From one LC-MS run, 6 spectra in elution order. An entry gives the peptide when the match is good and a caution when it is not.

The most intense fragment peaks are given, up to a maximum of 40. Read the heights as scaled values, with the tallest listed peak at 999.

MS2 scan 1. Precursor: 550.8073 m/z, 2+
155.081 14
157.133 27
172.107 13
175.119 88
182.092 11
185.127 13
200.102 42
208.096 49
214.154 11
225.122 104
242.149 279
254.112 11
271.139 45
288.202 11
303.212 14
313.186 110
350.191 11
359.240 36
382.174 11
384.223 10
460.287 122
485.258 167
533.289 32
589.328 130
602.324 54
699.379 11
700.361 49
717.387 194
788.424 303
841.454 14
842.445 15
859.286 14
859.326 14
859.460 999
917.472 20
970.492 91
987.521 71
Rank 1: IQAAQETAVR[Methyl]
Estimated probability: 80%
Other possibilities: other, 20%
Identified fragments: 172.107 = y1-NH3; 200.102 = int(QA); 214.154 = a2; 225.122 = b2-NH3; 242.149 = b2; 271.139 = int(QAA); 288.202 = y2; 313.186 = b3; 350.191 = y6-H2O 2+; 359.240 = y3; 384.223 = b4; 460.287 = y4; 485.258 = y9-H2O 2+; 589.328 = y5; 699.379 = y6-H2O; 700.361 = y6-NH3; 717.387 = y6; 788.424 = y7; 841.454 = y8-H2O; 859.460 = y8; 970.492 = y9-NH3; 987.521 = y9

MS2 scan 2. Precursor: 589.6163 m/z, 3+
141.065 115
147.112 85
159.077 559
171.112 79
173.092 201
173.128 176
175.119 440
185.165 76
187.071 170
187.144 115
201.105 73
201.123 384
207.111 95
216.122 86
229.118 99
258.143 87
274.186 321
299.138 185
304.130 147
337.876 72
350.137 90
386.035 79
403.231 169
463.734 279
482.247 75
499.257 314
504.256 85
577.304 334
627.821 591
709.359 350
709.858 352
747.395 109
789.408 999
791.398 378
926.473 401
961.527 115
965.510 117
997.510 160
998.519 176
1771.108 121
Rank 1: unassigned

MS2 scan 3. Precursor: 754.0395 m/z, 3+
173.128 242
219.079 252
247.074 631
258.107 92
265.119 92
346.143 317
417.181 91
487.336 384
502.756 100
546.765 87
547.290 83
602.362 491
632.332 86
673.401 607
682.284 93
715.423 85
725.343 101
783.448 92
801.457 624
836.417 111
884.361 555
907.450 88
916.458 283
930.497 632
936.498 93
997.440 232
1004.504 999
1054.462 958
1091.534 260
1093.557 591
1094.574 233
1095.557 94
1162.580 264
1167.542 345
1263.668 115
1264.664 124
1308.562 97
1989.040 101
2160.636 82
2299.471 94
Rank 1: AQSEHDAMIALYEQADALRK
Estimated probability: 90%
Chemical formula: C96H154N28O33S
Calculated monoisotopic mass: 2259.0954 Da
Share of listed intensity explained: 45%
Bonds covered: 7 of 19
Identified fragments: 258.107 = int(EQ); 487.336 = y4; 547.290 = y9 2+; 602.362 = y5; 673.401 = y6; 783.448 = y7-H2O; 801.457 = y7; 930.497 = y8; 1054.462 = b10; 1093.557 = y9; 1167.542 = b11

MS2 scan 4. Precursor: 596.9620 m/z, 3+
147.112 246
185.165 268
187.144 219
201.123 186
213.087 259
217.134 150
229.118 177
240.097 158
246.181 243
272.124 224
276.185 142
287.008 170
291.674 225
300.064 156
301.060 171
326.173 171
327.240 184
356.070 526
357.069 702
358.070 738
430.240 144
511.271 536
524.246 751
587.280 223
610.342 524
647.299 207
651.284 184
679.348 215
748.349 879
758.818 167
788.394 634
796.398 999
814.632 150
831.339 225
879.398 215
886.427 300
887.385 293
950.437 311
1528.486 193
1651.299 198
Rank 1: HIM[Oxidation]LVADLMTNDGDVK picked at isotope +1
Estimated probability: 98%
Chemical formula: C75H126N20O26S2
Calculated monoisotopic mass: 1786.8594 Da
Share of listed intensity explained: 32%
Bonds covered: 8 of 15
Identified fragments: 147.112 = y1; 246.181 = y2; 272.124 = int(GDV); 511.271 = b4; 610.342 = b5; 647.299 = y6; 748.349 = y7; 796.398 = b7; 879.398 = y8

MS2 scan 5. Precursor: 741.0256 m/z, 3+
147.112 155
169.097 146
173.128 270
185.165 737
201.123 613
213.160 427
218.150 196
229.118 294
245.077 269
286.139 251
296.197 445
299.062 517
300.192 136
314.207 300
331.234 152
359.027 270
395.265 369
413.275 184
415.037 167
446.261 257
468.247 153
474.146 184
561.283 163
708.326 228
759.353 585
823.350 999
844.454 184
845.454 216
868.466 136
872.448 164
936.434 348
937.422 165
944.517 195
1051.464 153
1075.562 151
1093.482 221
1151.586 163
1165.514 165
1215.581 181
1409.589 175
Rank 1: IVTVVEGIDENDIDM[Oxidation]DDLAK picked at isotope +1
Estimated probability: 99%
Chemical formula: C93H154N22O38S
Calculated monoisotopic mass: 2219.0515 Da
Share of listed intensity explained: 70%
Bonds covered: 13 of 19
Protein match: Protein translation factor SUI1 homolog (MMINT_04400, R9T852)
Identified fragments: 147.112 = y1; 185.165 = a2; 201.123 = y2-NH3; 213.160 = b2; 218.150 = y2; 229.118 = int(VE); 245.077 = int(DE); 286.139 = int(VEG); 296.197 = b3-H2O; 300.192 = int(VTV); 314.207 = b3; 331.234 = y3; 395.265 = b4-H2O; 413.275 = b4; 446.261 = y4; 474.146 = int(DEND); 561.283 = y5; 708.326 = y6; 759.353 = y7-CH4SO; 823.350 = y7; 936.434 = y8; 1051.464 = y9; 1151.586 = b11-H2O; 1165.514 = y10

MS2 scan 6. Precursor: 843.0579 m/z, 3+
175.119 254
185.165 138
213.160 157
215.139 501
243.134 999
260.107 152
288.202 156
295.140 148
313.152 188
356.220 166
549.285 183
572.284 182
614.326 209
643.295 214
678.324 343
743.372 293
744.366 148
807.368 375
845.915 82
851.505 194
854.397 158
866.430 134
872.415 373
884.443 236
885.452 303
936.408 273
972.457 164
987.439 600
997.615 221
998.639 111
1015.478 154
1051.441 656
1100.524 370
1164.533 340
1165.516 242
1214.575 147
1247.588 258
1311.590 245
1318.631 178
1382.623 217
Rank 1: IEITDPSQMQAFLDEEENM[Oxidation]LR picked at isotope +2
Estimated probability: 99%
Chemical formula: C106H169N27O40S2
Calculated monoisotopic mass: 2524.1462 Da
Share of listed intensity explained: 83%
Bonds covered: 15 of 20
Identified fragments: 175.119 = y1; 215.139 = a2; 243.134 = b2; 260.107 = int(QM); 288.202 = y2; 295.140 = int(PSQ-H2O); 313.152 = int(PSQ); 356.220 = b3; 549.285 = y4; 572.284 = b5; 614.326 = y5-CH4SO; 678.324 = y5; 743.372 = y6-CH4SO; 807.368 = y6; 866.430 = b8-H2O; 872.415 = y7-CH4SO; 884.443 = b8; 885.452 = b8 M+1; 936.408 = y7; 987.439 = y8-CH4SO; 1015.478 = b9; 1051.441 = y8; 1100.524 = y9-CH4SO; 1164.533 = y9; 1214.575 = b11; 1247.588 = y10-CH4SO; 1311.590 = y10; 1318.631 = y11-CH4SO; 1382.623 = y11

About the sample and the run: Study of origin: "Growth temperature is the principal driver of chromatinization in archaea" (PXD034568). Sample conditions: organism: Methanomassiliicoccus luminyensis; strain: DSM 25720; material: cells; extract: whole cell extract; time: 10 days growth. Enzymatic digestion was performed using trypsin. The measurements used Q Exactive as the mass spectrometer and HCD for fragmentation.